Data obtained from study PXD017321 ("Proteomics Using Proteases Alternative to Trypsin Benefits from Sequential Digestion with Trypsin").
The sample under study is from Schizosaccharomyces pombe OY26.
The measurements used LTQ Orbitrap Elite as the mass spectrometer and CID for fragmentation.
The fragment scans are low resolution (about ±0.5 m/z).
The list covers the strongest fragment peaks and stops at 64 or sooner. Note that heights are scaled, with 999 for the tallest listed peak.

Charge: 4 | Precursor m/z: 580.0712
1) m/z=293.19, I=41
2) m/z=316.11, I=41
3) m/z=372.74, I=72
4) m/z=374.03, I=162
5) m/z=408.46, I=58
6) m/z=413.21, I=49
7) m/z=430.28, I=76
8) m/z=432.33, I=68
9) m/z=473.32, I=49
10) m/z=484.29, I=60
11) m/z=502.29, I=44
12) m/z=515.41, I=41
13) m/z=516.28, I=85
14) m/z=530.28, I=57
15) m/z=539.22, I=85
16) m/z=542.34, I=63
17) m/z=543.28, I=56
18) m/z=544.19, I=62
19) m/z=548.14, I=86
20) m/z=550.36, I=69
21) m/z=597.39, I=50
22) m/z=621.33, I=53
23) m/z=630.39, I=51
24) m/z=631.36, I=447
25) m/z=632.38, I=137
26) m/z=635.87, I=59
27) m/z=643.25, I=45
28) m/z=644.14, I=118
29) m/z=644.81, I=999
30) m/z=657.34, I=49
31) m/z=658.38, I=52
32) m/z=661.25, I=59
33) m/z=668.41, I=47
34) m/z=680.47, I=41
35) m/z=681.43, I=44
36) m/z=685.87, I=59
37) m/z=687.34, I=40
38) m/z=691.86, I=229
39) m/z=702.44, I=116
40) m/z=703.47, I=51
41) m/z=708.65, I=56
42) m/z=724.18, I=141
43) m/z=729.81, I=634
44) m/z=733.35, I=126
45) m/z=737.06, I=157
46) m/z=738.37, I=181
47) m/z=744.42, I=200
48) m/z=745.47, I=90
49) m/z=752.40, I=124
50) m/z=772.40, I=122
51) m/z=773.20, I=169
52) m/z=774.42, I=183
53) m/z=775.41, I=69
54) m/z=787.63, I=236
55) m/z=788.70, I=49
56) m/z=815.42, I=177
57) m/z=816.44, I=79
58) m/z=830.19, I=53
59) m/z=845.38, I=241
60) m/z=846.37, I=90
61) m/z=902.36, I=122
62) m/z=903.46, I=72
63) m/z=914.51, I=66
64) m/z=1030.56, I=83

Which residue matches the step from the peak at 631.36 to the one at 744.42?
The observed gap, 113.06, agrees with the residue mass of leucine or isoleucine (L/I), 113.08.

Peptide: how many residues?
Its length is 20 residues.

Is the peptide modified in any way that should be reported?
Modifications to report: none.

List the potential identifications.
MNQRMLAGKPLYVALAQRKE, probability 0.99

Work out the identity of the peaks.
- y3, 432.33
- y5, 631.36
- y5++, 316.11
- y6, 744.42
- y6++, 372.74
- y7, 815.42
- y8, 914.51
- y9++, 539.22
- y11++, 644.81
- y13++, 737.06
- y14++, 772.40
- y19+++, 729.81
- b3, 374.03
- b4, 530.28
- b5, 661.25
- b6, 774.42
- b7, 845.38
- b8, 902.36
- b9, 1030.56
- b12++, 702.44
- b14++, 787.63
- y4-H2O, 542.34
- b5-H2O, 643.25
- y5 iso1, 632.38
- y6 iso1, 745.47
- b6 iso1, 775.41
- y7 iso1, 816.44
- b7 iso1, 846.37
- b8 iso1, 903.46

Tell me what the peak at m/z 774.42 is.
Identity of m/z 774.42: b6 - the first 6 residues (MNQRML), charge 1+.

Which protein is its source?
Polyadenylate-binding protein, cytoplasmic and nuclear (pab1, P31209), residues 424 to 443.

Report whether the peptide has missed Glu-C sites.
Count: 0.

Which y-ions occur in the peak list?
y3, y5, y6, y7, y8, y9, y11, y13, y14 and y19.